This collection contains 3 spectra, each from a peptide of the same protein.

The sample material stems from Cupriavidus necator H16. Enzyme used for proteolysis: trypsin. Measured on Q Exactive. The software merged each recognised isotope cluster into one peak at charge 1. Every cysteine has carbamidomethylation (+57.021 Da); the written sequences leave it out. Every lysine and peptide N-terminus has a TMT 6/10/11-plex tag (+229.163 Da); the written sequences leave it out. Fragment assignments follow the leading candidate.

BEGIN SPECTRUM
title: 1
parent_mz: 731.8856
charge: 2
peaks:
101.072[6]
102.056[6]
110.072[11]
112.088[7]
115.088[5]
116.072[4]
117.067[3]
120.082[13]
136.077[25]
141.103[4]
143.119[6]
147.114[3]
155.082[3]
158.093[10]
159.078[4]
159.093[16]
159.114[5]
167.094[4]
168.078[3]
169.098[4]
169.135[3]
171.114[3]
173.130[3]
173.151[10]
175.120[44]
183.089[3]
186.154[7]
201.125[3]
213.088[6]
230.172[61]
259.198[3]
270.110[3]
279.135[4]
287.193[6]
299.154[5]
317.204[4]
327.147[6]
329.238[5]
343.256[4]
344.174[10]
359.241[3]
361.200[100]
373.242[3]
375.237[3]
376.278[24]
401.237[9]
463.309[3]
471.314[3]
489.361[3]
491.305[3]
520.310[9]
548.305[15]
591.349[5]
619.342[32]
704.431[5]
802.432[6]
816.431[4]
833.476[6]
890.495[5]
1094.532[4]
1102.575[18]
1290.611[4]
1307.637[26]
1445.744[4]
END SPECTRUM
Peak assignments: 175.120 (y(1) +R) | 361.200 (y(2) +W) | 287.193 (b(1) +G) | 401.237 (b(2) +N) | 548.305 (b(3) +F) | 619.342 (b(4) +A) | 833.476 (b(6) +IT) | 890.495 (b(7) +G) | 1102.575 (b(9) +PD) | 158.093 (y(1)-NH3) | 344.174 (y(2)-NH3) | 259.198 (a(1)) | 373.242 (a(2)) | 520.310 (a(3)) | 591.349 (a(4)) | 155.082 (GP internal) | 159.078 (TG internal) | 213.088 (PD internal) | 270.110 (GPD internal) | 112.088 (imm R-NH3) | 120.082 (imm F) | 159.093 (imm W) | 230.172 (intact tag)
Hits:
- GNFAITGPDWR, probability 0.99

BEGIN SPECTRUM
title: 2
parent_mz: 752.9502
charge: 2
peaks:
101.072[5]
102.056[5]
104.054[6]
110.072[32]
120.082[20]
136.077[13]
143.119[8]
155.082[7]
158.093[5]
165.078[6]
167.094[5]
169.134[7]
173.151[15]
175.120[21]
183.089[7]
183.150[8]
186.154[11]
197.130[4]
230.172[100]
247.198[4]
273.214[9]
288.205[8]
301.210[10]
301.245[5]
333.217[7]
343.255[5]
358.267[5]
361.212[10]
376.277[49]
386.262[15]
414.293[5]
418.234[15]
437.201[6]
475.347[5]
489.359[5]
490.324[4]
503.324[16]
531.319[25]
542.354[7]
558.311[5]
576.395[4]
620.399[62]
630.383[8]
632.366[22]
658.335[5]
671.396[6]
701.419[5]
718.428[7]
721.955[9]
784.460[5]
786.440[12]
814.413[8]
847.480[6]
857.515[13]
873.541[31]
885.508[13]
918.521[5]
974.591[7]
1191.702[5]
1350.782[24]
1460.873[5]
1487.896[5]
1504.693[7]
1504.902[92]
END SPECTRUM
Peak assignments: 376.277 (y(1) +K) | 620.399 (y(3) +PF) | 873.541 (y(6) +PGV) | 974.591 (y(7) +T) | 361.212 (b(1) +M) | 418.234 (b(2) +G) | 531.319 (b(3) +I) | 632.366 (b(4) +T) | 786.440 (b(6) +PG) | 885.508 (b(7) +V) | 358.267 (y(1)-H2O) | 333.217 (a(1)) | 503.324 (a(3)) | 857.515 (a(7)) | 1504.902 (p) | 104.054 (imm M) | 120.082 (imm F) | 230.172 (intact tag)
Hits:
- MGITPGVPFK, probability 0.99

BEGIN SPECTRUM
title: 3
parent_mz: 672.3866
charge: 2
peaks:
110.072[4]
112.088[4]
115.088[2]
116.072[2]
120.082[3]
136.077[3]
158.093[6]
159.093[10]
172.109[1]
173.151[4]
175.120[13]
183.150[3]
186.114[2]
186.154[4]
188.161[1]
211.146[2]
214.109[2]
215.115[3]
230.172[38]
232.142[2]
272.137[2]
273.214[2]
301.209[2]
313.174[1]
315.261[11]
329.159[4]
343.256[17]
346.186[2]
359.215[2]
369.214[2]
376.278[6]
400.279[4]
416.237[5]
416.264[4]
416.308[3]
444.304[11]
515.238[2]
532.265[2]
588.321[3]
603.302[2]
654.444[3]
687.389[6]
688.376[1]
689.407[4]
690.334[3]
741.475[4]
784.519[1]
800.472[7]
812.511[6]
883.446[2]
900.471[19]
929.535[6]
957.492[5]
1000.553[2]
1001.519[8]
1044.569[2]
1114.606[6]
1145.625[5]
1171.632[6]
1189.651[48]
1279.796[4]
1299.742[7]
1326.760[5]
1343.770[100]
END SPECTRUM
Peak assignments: 175.120 (y(1) +R) | 232.142 (y(2) +G) | 346.186 (y(4) +GG) | 532.265 (y(5) +W) | 603.302 (y(6) +A) | 690.334 (y(7) +S) | 900.471 (y(9) +PL) | 1001.519 (y(10) +T) | 343.256 (b(1) +L) | 444.304 (b(2) +T) | 654.444 (b(4) +PL) | 741.475 (b(5) +S) | 812.511 (b(6) +A) | 158.093 (y(1)-NH3) | 215.115 (y(2)-NH3) | 272.137 (y(3)-NH3) | 329.159 (y(4)-NH3) | 515.238 (y(5)-NH3) | 883.446 (y(9)-NH3) | 315.261 (a(1)) | 416.308 (a(2)) | 784.519 (a(6)) | 1343.770 (p) | 369.214 (PLSA internal) | 112.088 (imm R-NH3) | 159.093 (imm W) | 230.172 (intact tag)
Hits:
- LTPLSAWGGGR, probability 0.99

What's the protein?
DUF1254 domain-containing protein (H16_B1582, Q0K0V5).

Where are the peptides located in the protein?
GNFAITGPDWR (148-158), LTPLSAWGGGR (201-211), MGITPGVPFK (269-278).

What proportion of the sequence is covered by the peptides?
7% of the sequence (32 out of 471 residues).